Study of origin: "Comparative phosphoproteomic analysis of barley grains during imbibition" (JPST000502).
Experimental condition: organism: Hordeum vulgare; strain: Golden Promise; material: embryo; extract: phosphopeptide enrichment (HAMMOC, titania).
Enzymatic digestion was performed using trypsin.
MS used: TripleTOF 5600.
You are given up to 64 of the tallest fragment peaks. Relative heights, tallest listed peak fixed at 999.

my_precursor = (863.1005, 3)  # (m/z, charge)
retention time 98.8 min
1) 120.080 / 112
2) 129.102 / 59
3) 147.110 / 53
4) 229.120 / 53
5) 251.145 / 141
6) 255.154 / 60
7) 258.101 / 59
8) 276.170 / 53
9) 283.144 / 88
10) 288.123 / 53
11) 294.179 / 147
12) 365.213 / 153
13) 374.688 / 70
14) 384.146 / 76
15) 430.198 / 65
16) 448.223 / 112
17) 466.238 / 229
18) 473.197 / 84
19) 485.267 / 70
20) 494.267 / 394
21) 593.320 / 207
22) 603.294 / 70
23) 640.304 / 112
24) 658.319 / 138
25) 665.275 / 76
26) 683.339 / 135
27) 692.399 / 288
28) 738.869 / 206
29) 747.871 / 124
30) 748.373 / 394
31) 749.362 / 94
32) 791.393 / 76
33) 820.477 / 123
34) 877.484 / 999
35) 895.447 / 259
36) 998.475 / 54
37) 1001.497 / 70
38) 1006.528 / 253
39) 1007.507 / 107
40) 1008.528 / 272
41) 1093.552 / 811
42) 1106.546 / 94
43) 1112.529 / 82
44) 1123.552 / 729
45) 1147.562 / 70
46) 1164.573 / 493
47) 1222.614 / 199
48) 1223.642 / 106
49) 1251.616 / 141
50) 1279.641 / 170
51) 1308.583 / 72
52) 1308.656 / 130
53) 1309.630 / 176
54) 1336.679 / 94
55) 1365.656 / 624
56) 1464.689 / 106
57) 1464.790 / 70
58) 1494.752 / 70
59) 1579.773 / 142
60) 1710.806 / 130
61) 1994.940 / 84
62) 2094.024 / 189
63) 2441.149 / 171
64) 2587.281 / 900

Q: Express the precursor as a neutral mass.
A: 2586.280 Da, calculated as (m/z − 1.00728) × 3.

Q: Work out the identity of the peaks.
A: Imm-F 120.080, y1-H2O 129.102, y1 147.110, int LD 229.120, b2 251.145, y2-H2O 276.170, y2 294.179, y3 365.213, b8++ 374.688, b9++ 448.223, b5 466.238, y4 494.267, y5 593.320, b12-NH3++ 603.294, int PANFLD 658.319, y14++ 683.339, y6 692.399, b16-H2O++ 738.869, b16++ 747.871, b8 748.373, b17++ 791.393, y8 877.484, b9 895.447, y9 1006.528, b10 1008.528, y10 1093.552, b11-NH3 1106.546, b11 1123.552, b24++ 1147.562, y11 1164.573, b12 1222.614, y12 1251.616, b13 1279.641, y13 1308.656, b14 1336.679, y14 1365.656, b16 1494.752, y16 1579.773, b18 1710.806, b21 1994.940, b22 2094.024, b25 2441.149, parent 2587.281

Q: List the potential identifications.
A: LHGGTPANFLDVGGSASEGQVVEAFK
P(correct): 99%

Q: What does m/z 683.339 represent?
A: m/z 683.339 represents y14++, namely the last 14 residues (GGSASEGQVVEAFK), charge 2+.